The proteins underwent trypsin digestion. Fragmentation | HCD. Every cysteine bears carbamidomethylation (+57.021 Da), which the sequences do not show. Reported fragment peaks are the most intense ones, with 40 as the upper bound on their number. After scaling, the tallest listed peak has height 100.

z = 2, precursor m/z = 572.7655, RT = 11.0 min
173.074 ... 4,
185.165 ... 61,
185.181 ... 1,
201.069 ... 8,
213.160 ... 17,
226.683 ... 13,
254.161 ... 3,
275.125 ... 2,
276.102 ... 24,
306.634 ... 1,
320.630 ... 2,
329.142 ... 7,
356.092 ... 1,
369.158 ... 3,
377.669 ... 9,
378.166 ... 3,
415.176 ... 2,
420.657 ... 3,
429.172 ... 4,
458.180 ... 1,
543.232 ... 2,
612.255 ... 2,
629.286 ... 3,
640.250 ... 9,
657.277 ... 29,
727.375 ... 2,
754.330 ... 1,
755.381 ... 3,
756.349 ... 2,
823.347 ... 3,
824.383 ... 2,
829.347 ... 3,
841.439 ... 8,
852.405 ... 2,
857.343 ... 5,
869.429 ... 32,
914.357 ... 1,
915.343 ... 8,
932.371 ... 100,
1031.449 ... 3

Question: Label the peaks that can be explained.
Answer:
mz,ion
932.371,y7
185.165,a2
869.429,b7
657.277,internal PRECN
276.102,y2
213.160,b2
841.439,a7
915.343,y7-NH3
1031.449,y8
254.161,internal PR
755.381,b6
852.405,b7-NH3
543.232,internal PREC
754.330,internal PRECNP
914.357,y7-H2O
458.180,y7-NH3^2+

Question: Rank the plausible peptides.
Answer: IVPRECNPC (confidence 98%)

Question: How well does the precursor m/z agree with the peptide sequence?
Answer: A theoretical m/z of 572.7655 puts the error at 0.0 ppm.